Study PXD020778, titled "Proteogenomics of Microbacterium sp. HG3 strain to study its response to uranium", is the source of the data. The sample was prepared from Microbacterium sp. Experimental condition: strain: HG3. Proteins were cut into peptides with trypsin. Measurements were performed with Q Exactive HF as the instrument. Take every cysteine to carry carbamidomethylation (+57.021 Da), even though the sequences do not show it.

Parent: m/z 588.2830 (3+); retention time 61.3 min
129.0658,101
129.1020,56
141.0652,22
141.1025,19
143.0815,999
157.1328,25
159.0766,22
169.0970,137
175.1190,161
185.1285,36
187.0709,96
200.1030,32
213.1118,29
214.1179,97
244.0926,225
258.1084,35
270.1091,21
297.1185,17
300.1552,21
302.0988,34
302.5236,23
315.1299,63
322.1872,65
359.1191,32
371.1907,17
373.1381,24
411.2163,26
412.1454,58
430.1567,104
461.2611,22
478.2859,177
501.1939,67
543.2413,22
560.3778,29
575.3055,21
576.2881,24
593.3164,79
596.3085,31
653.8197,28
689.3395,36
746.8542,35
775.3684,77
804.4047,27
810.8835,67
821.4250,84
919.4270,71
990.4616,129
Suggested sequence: AAAGDADAIADLDDRFR, 99%
Calculated monoisotopic mass: 1761.8282 Da
Mass error: -0.6 ppm
Matched intensity: 83%
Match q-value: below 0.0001
Residues whose order the peaks leave open: A8-D11, L12-D13
Labelled peaks:
internal AG: 129.07
b2: 143.08
internal AI-CO: 157.13
internal DA-CO: 159.08
y1: 175.12
internal AI: 185.13
internal DA: 187.07
internal AAG: 200.10
b3: 214.12
internal AGD: 244.09
internal ADA: 258.11
internal DAI: 300.16
internal DAD: 302.10
internal AAGD: 315.13
y2: 322.19
internal GDAD: 359.12
internal ADAI: 371.19
internal DADA: 373.14
y6^2: 411.22
y3-NH3: 461.26
y3: 478.29
y4-H2O: 575.31
y4-NH3: 576.29
y4: 593.32
y10^2: 596.31
y11^2: 653.82
y12^2: 689.34
y13^2: 746.85
y14^2: 775.37
y6-NH3: 804.40
y15^2: 810.88
y6: 821.43
y7-NH3: 919.43
y8-NH3: 990.46